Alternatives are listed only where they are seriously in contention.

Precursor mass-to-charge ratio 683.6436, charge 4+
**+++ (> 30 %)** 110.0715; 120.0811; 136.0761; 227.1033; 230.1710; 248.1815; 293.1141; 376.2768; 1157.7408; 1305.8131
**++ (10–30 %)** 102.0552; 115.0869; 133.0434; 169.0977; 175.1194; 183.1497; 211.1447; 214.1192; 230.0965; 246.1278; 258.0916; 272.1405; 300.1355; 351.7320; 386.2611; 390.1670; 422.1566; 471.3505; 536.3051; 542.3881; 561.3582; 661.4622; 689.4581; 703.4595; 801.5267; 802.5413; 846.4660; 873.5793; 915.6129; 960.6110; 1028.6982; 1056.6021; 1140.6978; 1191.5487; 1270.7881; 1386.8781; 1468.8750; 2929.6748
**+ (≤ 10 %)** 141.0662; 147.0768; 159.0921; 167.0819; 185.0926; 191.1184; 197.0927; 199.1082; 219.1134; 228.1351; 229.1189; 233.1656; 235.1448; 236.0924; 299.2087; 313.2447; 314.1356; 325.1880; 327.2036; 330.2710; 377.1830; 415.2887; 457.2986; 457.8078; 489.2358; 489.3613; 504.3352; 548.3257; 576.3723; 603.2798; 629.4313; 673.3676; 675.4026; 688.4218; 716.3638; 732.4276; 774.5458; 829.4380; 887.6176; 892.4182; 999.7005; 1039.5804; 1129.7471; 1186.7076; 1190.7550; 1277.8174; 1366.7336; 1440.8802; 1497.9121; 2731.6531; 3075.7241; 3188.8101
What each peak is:
147.0768	y1 +Q
504.3352	y2 +K(tmt)
561.3582	y3 +G
675.4026	y4 +N
732.4276	y5 +G
846.4660	y6 +N
1056.6021	y8 +PI
471.3505	b2 +LK(tmt)
542.3881	b3 +A
689.4581	b4 +F
802.5413	b5 +L
873.5793	b6 +A
960.6110	b7 +S
1186.7076	b9 +PE
829.4380	y6-NH3
1039.5804	y8-NH3
661.4622	a4
774.5458	a5
314.1356	internal SPE
325.1880	internal NLP
327.2036	internal VNL
377.1830	internal YVN
390.1670	internal PEY
489.2358	internal PEYV
576.3723	internal K(tmt)AF
603.2798	internal PEYVN
716.3638	internal PEYVNL
102.0552	imm E
120.0811	imm F
136.0761	imm Y
230.1710	intact tag
Ranking:
1) LK(tmt)AFLASPEYVNLPINGNGK(tmt)Q	99%
PTMs: a TMT 6/10/11-plex tag on K2 and a TMT 6/10/11-plex tag on K20
Chemical formula: C120[13C]8H205N29[15N]2O34
Monoisotopic mass: 2730.5474 Da
Explained intensity: 35%
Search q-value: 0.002
Protein: Glutathione S-transferase P (GSTP1, P09211)
Location: 190-210
Species: Homo sapiens

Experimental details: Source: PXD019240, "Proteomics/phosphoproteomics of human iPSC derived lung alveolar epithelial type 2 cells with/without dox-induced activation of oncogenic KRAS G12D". Taxonomy: Homo sapiens. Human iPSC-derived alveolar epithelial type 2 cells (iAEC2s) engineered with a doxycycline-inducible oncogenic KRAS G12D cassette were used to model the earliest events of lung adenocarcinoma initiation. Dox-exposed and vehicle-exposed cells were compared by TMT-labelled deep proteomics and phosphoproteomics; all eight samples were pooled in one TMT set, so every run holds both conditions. Experimental condition: strain: iPSC line with NKX2-1 GFP and SFTPC tdTomato reporters; material: iPSC-derived alveolar epithelial type 2 cells; genotype: doxycycline-inducible KRAS G12D in AAVS1; extract: whole proteome; tmt mix: doxycycline vs vehicle. Enzymatic digestion was performed using trypsin. Mass spectrometer: Q Exactive HF-X. Processing: isotope clusters collapsed and converted to charge 1; other peaks left as measured.